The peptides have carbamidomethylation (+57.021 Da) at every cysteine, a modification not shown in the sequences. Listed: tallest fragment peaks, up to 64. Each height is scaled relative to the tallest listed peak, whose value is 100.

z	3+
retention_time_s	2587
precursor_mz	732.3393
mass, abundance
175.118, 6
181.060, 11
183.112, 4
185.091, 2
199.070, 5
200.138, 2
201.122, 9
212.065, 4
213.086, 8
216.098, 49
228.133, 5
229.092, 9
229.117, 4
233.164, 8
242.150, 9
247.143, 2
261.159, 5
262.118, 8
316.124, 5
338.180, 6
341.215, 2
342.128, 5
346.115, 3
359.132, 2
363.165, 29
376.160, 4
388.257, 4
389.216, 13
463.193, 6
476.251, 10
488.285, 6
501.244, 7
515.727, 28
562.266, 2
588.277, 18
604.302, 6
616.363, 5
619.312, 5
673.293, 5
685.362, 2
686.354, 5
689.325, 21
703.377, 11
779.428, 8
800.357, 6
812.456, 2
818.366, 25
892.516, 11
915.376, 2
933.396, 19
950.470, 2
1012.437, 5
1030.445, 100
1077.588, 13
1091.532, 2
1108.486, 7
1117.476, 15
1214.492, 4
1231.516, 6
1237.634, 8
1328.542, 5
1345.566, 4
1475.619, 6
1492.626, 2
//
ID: SQFLQVFNNSPDETSYYR
Confidence in the match: very high, 99%
Theoretical neutral mass: 2193.9967 Da | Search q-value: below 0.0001 | Neutral mass: 2193.996 Da
Peak annotations: 175.118 -> y1 +R | 338.180 -> y2 +Y | 501.244 -> y3 +Y | 588.277 -> y4 +S | 689.325 -> y5 +T | 818.366 -> y6 +E | 933.396 -> y7 +D | 1030.445 -> y8 +P | 515.727 -> y8++ | 1117.476 -> y9 +S | 1231.516 -> y10 +N | 1345.566 -> y11 +N | 1492.626 -> y12 +F | 216.098 -> b2 +SQ | 363.165 -> b3 +F | 476.251 -> b4 +L | 604.302 -> b5 +Q | 703.377 -> b6 +V | 800.357 -> y6-H2O | 915.376 -> y7-H2O | 1012.437 -> y8-H2O | 1214.492 -> y10-NH3 | 1328.542 -> y11-NH3 | 1475.619 -> y12-NH3 | 199.070 -> b2-NH3 | 685.362 -> b6-H2O | 686.354 -> b6-NH3 | 185.091 -> internal SP | 200.138 -> internal QV-CO | 213.086 -> internal PD | 228.133 -> internal QV | 229.092 -> internal NN | 233.164 -> internal FL-CO | 242.150 -> internal LQ | 247.143 -> internal VF | 261.159 -> internal FL | 262.118 -> internal FN | 316.124 -> internal NNS | 341.215 -> internal LQV | 342.128 -> internal PDE | 376.160 -> internal FNN | 389.216 -> internal QFL | 463.193 -> internal FNNS | 488.285 -> internal FLQV

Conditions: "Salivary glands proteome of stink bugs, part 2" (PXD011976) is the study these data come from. The specimen is from Nezara viridula. Salivary glands from four mature females dissected, crushed and sonicated in extraction buffer; reduced, alkylated, cleaned up with a 2D Clean-Up Kit, digested in solution with trypsin; LC-MS/MS on Q Exactive Plus, positive ion mode. Sample details: material: salivary glands; sex and stage: mature female; extract: soluble protein extract, trypsin digest. The protease used was trypsin. Note that the instrument was Q Exactive Plus.